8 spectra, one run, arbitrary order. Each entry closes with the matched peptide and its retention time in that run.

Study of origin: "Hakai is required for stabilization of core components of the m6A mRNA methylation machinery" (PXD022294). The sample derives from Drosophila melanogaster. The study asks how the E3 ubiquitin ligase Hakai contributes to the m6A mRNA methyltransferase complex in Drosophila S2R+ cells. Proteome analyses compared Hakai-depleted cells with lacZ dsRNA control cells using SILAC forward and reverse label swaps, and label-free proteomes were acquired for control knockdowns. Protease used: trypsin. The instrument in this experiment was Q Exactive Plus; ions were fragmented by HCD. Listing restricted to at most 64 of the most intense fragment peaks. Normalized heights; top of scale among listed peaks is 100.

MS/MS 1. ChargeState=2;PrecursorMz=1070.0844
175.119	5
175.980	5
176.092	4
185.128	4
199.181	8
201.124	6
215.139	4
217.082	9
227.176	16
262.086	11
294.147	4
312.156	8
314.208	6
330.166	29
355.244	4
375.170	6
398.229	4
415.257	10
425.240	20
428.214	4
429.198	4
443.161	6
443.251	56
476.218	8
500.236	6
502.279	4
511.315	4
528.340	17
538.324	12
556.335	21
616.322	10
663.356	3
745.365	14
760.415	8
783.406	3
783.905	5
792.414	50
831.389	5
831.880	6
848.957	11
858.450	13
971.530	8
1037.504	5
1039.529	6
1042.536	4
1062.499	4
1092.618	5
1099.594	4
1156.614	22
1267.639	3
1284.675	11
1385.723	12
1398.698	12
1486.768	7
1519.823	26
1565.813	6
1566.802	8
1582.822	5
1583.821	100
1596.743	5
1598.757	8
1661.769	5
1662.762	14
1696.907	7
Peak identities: 355.244 is y3 +SLK(+8); 502.279 is y4 +M(ox); 616.322 is y5 +N; 745.365 is y6 +E; 858.450 is y7 +L; 971.530 is y8 +L; 1099.594 is y9 +Q; 1156.614 is y10 +G; 1284.675 is y11 +Q; 1385.723 is y12 +T; 1486.768 is y13 +T; 1583.821 is y14 +P; 792.414 is y14 2+; 1696.907 is y15 +L; 848.957 is y15 2+; 227.176 is b2 +IL; 314.208 is b3 +S; 443.251 is b4 +E; 556.335 is b5 +L; 1092.618 is y10-CH4SO; 1267.639 is y11-NH3; 1519.823 is y14-CH4SO; 1565.813 is y14-H2O; 1566.802 is y14-NH3; 760.415 is y14-CH4SO 2+; 783.406 is y14-H2O 2+; 783.905 is y14-NH3 2+; 425.240 is b4-H2O; 538.324 is b5-H2O; 199.181 is a2; 415.257 is a4; 528.340 is a5; 201.124 is internal LS; 217.082 is internal SE; 262.086 is internal NM(ox); 312.156 is internal LSE-H2O; 330.166 is internal LSE; 428.214 is internal PTTQ
Leading candidate: ILSELPTTQGQLLENM(ox)SLK(+8)
Probability: 99%
Retention time: 113.3 min

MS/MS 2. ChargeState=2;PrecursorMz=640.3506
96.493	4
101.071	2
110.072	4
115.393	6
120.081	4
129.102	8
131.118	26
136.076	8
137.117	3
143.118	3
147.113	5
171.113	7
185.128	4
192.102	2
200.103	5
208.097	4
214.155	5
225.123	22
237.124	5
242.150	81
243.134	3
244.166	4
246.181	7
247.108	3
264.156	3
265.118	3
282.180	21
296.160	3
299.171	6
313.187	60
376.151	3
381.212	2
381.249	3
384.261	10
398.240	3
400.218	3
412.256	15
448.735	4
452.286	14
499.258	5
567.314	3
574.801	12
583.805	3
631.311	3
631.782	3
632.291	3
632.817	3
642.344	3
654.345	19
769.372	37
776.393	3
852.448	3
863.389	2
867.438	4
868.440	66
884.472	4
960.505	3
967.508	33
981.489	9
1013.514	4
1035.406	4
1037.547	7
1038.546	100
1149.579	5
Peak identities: 185.128 is y1 +R(+10); 282.180 is y2 +P; 381.249 is y3 +V; 452.286 is y4 +A; 567.314 is y5 +D; 654.345 is y6 +S; 769.372 is y7 +D; 868.440 is y8 +V; 967.508 is y9 +V; 1038.546 is y10 +A; 583.805 is y11 2+ +Q; 242.150 is b2 +IQ; 313.187 is b3 +A; 412.256 is b4 +V; 1149.579 is y11-NH3; 574.801 is y11-H2O 2+; 225.123 is b2-NH3; 296.160 is b3-NH3; 981.489 is b10-NH3; 214.155 is a2; 384.261 is a4; 143.118 is internal AV-CO; 171.113 is internal AV; 200.103 is internal QA; 299.171 is internal QAV; 398.240 is internal QAVV; 101.071 is immonium Q
Leading candidate: IQAVVDSDAVPR(+10)
Probability: 99%
Retention time: 63.4 min

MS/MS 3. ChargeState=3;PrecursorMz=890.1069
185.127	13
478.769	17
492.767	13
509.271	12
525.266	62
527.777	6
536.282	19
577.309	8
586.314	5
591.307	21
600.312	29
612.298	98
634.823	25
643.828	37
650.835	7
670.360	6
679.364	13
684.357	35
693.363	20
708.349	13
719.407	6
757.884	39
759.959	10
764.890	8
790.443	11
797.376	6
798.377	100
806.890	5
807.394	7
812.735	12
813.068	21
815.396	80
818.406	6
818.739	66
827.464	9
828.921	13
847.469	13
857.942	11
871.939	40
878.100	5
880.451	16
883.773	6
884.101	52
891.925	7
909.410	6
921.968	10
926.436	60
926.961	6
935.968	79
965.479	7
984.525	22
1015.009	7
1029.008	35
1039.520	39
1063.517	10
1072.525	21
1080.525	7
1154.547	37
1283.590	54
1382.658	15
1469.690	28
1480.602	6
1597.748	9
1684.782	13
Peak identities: 185.127 is y1 +R(+10); 525.266 is y4 +PNE; 612.298 is y5 +S; 798.377 is y6 +W; 926.436 is y7 +Q; 1039.520 is y8 +L; 1154.547 is y9 +D; 1283.590 is y10 +E; 1382.658 is y11 +V; 1469.690 is y12 +S; 1597.748 is y13 +Q; 1684.782 is y14 +S; 1080.525 is y19 2+; 818.739 is y21 3+ +QR(+10); 509.271 is b4; 719.407 is b6 +PL; 790.443 is b7 +A; 847.469 is b8 +G; 984.525 is b9 +H; 492.767 is b9 2+; 536.282 is b10 2+ +S; 600.312 is b11 2+ +Q; 643.828 is b12 2+ +S; 693.363 is b13 2+ +V; 757.884 is b14 2+ +E; 815.396 is b15 2+ +D; 871.939 is b16 2+ +L; 935.968 is b17 2+ +Q; 1029.008 is b18 2+ +W; 1072.525 is b19 2+ +S; 909.410 is y7-NH3; 591.307 is b11-H2O 2+; 634.823 is b12-H2O 2+; 684.357 is b13-H2O 2+; 806.890 is b15-NH3 2+; 926.961 is b17-H2O 2+; 1063.517 is b19-H2O 2+; 884.101 is precursor-H2O 3+; 807.394 is b15-NH3 2+ isotope
Leading candidate: VDQR(+10)PLAGHSQSVEDLQWSPNER(+10)
Probability: 99%
Retention time: 75.3 min

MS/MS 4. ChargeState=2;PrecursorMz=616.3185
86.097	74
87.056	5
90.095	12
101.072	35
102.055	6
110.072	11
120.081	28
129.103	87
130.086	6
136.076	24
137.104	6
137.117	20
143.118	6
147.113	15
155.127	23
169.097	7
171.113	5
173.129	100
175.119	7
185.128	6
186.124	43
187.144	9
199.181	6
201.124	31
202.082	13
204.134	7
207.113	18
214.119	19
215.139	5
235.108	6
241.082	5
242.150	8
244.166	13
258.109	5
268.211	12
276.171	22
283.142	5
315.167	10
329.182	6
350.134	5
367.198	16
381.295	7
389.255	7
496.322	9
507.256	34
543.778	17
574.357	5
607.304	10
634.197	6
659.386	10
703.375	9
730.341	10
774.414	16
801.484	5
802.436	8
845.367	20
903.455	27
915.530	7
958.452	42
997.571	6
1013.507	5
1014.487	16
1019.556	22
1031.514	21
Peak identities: 155.127 is y1 +K(+8); 268.211 is y2 +I; 381.295 is y3 +I; 496.322 is y4 +D; 659.386 is y5 +Y; 774.414 is y6 +D; 903.455 is y7 +E; 1031.514 is y8 +Q; 201.124 is b2 +SL; 329.182 is b3 +Q; 137.117 is y1-H2O; 1013.507 is y8-H2O; 1014.487 is y8-NH3; 507.256 is y8-H2O 2+; 173.129 is a2; 86.097 is immonium L/I; 101.072 is immonium Q; 102.055 is immonium E; 136.076 is immonium Y
Leading candidate: SLQEDYDIIK(+8)
Probability: 99%
Retention time: 81.3 min

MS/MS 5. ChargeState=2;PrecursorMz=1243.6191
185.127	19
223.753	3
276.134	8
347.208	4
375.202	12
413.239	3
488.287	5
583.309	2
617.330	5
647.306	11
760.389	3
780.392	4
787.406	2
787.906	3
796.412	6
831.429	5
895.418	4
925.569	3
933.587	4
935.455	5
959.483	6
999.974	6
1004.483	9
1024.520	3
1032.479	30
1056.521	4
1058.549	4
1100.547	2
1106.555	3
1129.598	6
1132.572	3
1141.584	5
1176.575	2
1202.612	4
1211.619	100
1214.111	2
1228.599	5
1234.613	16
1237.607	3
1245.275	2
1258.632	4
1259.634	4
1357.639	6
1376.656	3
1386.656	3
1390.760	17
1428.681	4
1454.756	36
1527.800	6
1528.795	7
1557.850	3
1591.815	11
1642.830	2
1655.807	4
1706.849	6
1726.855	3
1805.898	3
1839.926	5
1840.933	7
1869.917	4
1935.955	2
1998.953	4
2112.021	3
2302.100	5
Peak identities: 185.127 is y1 +R(+10); 413.239 is y3 +LD; 647.306 is y5 +SM(ox); 760.389 is y6 +I; 831.429 is y7 +A; 959.483 is y8 +Q; 1058.549 is y9 +V; 1129.598 is y10 +A; 1258.632 is y11 +E; 1454.756 is y13 +PV; 1591.815 is y14 +H; 796.412 is y14 2+; 1706.849 is y15 +D; 1869.917 is y16 +Y; 935.455 is y16 2+; 1998.953 is y17 +E; 999.974 is y17 2+; 2112.021 is y18 +I; 1056.521 is y18 2+; 276.134 is b3 +GFA; 375.202 is b4 +V; 488.287 is b5 +I; 617.330 is b6 +E; 780.392 is b7 +Y; 895.418 is b8 +D; 1032.479 is b9 +H; 1228.599 is b11 +PV; 1357.639 is b12 +E; 1428.681 is b13 +A; 1655.807 is b15 +VQ; 1726.855 is b16 +A; 1839.926 is b17 +I; 2302.100 is b21; 583.309 is y5-CH4SO; 1390.760 is y13-CH4SO; 787.406 is y14-H2O 2+; 787.906 is y14-NH3 2+; 1805.898 is y16-CH4SO; 1024.520 is y18-CH4SO 2+; 1132.572 is y20-H2O 2+; 347.208 is a4; 1004.483 is a9; 1211.619 is precursor-CH4SO 2+; 1234.613 is precursor-H2O 2+; 1259.634 is y11 isotope; 1840.933 is b17 isotope
Leading candidate: GFAVIEYDHPVEAVQAISM(ox)LDR(+10)
Probability: 99%
Retention time: 141.0 min

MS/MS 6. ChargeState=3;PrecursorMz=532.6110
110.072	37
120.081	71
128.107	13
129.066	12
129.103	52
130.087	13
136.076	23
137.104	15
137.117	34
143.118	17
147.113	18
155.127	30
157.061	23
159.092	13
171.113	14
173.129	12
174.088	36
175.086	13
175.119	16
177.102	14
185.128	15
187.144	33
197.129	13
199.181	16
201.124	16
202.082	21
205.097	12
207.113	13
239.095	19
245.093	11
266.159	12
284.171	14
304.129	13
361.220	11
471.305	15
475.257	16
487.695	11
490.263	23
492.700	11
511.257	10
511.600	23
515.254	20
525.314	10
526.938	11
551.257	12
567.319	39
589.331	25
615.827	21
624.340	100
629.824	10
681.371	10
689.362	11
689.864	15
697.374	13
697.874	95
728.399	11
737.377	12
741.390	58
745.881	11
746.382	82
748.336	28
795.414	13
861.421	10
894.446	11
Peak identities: 155.127 is y1 +K(+8); 284.171 is y2 +E; 525.314 is y4 +LQ; 475.257 is y7 2+ +R(+10)EE; 567.319 is y9 2+ +AI; 624.340 is y10 2+ +N; 697.874 is y11 2+ +F; 741.390 is y12 2+ +S; 202.082 is b2 +NS; 137.117 is y1-H2O; 266.159 is y2-H2O; 615.827 is y10-NH3 2+; 689.362 is y11-NH3 2+; 795.414 is b7-H2O; 174.088 is a2; 526.938 is precursor-NH3 3+; 120.081 is immonium F; 689.864 is y11-NH3 2+ isotope
Leading candidate: NSFNAIR(+10)EELQEK(+8)
Probability: 99%
Retention time: 76.6 min

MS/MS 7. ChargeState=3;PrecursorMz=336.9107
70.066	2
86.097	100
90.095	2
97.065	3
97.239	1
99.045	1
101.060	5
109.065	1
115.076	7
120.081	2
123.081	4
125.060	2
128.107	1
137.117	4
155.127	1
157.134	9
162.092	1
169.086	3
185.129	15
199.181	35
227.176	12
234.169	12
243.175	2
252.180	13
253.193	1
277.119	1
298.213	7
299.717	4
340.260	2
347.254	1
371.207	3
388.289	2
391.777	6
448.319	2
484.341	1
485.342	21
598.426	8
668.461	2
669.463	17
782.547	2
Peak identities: 155.127 is y1 +K(+8); 252.180 is y2 +P; 388.289 is y3 +K(+8); 485.342 is y4 +P; 243.175 is y4 2+; 598.426 is y5 +L; 299.717 is y5 2+; 669.463 is y6 +A; 782.547 is y7 +L; 391.777 is y7 2+; 448.319 is y8 2+ +L; 227.176 is b2 +LL; 340.260 is b3 +L; 137.117 is y1-H2O; 234.169 is y2-H2O; 199.181 is a2; 157.134 is internal LA-CO; 185.129 is internal LA; 298.213 is internal LLA; 347.254 is internal LPK(+8); 70.066 is immonium P; 86.097 is immonium L/I
Leading candidate: LLLALPK(+8)PK(+8)
Probability: 99%
Retention time: 79.6 min

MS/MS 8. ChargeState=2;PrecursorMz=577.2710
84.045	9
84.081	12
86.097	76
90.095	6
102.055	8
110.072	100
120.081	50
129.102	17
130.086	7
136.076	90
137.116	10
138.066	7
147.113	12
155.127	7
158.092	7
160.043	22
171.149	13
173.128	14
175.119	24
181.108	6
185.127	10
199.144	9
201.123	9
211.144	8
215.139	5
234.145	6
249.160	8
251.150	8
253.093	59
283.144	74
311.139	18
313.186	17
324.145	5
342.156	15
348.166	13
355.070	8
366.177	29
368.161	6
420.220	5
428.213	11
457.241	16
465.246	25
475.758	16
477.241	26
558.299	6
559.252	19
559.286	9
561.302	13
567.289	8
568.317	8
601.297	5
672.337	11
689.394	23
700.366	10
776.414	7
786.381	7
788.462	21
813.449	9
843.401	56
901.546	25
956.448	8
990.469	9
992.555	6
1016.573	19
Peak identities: 185.127 is y1 +R(+10); 313.186 is y3 +AG; 428.213 is y4 +D; 559.252 is y5 +M; 672.337 is y6 +L; 786.381 is y7 +N; 843.401 is y8 +G; 990.469 is y9 +F; 311.139 is b2 +YF; 368.161 is b3 +G; 283.144 is a2; 86.097 is immonium L/I; 120.081 is immonium F; 136.076 is immonium Y
Leading candidate: YFGNLMDAGR(+10)
Probability: 99%
Retention time: 84.6 min